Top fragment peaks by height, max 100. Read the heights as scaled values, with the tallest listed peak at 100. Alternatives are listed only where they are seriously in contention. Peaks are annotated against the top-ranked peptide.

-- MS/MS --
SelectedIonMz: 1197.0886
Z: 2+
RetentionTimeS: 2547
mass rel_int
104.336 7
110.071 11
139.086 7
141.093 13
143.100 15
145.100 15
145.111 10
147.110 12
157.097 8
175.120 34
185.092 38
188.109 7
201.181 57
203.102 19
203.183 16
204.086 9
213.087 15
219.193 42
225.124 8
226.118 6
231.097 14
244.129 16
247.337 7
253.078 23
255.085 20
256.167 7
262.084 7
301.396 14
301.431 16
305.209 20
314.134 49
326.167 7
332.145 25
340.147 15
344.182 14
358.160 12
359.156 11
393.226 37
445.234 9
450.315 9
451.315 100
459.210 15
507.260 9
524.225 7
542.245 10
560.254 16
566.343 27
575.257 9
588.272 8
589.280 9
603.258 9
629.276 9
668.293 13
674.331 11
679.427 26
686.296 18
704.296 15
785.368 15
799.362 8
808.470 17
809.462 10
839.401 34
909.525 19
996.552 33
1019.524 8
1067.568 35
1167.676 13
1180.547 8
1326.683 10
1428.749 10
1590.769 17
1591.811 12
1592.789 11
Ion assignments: 451.315 (y1) | 314.134 (b3-H2O) | 185.092 (b2-H2O) | 996.552 (y6) | 566.343 (y2) | 679.427 (y3) | 332.145 (b3) | 305.209 (whole tag) | 909.525 (y5) | 203.102 (b2) | 686.296 (b7-H2O) | 808.470 (y4) | 244.129 (int SGV) | 560.254 (b5) | 704.296 (b7) | 459.210 (int TELD) | 785.368 (b8-H2O) | 213.087 (int TE-H2O) | 340.147 (int ELD-H2O) | 231.097 (int TE) | 344.182 (int TEL) | 358.160 (int ELD) | 359.156 (int DSGV) | 542.245 (b5-H2O) | 1326.683 (y9) | 629.276 (b6-H2O) | 445.234 (b4) | 157.097 (int GV) | 262.084 (int TC[Carbamidomethyl]) | 226.118 (int SGV-H2O)
Best hit: TTELDSGVYTC[Carbamidomethyl]VASTELDK[iTRAQ8plex]
How sure: confident
Modified residues: carbamidomethylation on C11 and an iTRAQ 8-plex tag on K19; Molecular formula: C94[13C]7H165N24[15N]O39S; Precursor mass error: +0.2 ppm; Cleavages seen: 12 of 18; Protein match: Neuroglian (C7M84_016522, A0A3R7PG69); Protein positions: 582-600; Measured neutral mass: 2392.163 Da; Order not fixed by the main ion series: S6-G7, V8-T10, C11-A13

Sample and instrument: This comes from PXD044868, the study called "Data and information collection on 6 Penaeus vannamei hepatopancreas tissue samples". Taxonomy: Penaeus vannamei. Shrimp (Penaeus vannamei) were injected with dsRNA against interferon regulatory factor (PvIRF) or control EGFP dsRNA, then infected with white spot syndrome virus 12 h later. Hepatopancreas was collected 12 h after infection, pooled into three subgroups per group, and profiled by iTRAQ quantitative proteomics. Sample conditions: material: hepatopancreas; treatment: white spot syndrome virus infection; time: 12 h post infection. Protease: trypsin. Spectra were acquired on Q Exactive HF.